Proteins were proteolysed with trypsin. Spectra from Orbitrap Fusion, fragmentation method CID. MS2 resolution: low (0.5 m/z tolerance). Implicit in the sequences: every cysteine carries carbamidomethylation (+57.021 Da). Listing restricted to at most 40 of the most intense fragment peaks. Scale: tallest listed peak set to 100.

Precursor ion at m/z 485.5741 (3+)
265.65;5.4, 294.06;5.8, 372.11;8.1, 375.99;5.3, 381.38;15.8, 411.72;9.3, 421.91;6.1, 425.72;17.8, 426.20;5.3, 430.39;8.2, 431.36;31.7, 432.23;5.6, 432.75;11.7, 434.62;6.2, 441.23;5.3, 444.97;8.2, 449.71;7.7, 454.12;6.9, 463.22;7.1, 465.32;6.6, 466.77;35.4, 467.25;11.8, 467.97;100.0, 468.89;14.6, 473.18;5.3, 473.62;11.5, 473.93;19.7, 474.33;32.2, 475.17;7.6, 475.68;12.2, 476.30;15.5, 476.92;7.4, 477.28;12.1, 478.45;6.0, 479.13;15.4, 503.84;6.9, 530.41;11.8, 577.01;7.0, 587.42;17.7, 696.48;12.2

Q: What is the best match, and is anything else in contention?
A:
1. EKDAFNYGVQQR (very high, 99%)

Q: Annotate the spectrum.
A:
431.36,y3
587.42,y5
530.41,y4
432.75,y7^2+
463.22,b8^2+
577.01,b10^2+
432.23,y3 isotope
375.99,y6^2+

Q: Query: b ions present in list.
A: b8 and b10.